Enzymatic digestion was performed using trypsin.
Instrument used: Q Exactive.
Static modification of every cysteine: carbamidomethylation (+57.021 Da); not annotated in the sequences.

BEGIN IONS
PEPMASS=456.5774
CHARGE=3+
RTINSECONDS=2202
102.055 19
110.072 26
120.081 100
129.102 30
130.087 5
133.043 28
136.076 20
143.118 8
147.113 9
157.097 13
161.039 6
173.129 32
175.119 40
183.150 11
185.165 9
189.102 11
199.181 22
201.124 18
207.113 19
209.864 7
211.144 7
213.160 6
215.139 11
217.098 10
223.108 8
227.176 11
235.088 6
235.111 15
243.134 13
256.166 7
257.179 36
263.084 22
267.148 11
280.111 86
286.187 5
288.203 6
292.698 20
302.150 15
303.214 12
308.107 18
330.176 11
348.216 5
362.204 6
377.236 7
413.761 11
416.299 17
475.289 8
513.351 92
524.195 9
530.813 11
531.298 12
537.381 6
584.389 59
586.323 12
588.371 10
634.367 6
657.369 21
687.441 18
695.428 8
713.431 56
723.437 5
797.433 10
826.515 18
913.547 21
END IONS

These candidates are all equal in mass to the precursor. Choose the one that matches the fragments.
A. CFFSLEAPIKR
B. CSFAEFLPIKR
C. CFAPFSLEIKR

Choice A, CFFSLEAPIKR. b and y ions matched: 13 for A, 5 for B and 5 for C.

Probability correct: 99%
Fragment annotation:
  175.119 y(1)
  303.214 y(2)
  416.299 y(3)
  513.351 y(4)
  257.179 y(4)++
  584.389 y(5)
  292.698 y(5)++
  713.431 y(6)
  826.515 y(7)
  413.761 y(7)++
  913.547 y(8)
  530.813 y(9)++
  308.107 b(2)
  286.187 y(2)-NH3
  348.216 y(6)-H2O++
  524.195 b(4)-H2O
  133.043 a(1)
  280.111 a(2)
  173.129 int. SL-CO
  183.150 int. PI-CO
  201.124 int. SL
  211.144 int. PI
  215.139 int. LE-CO
  243.134 int. LE
  102.055 E immonium
  120.081 F immonium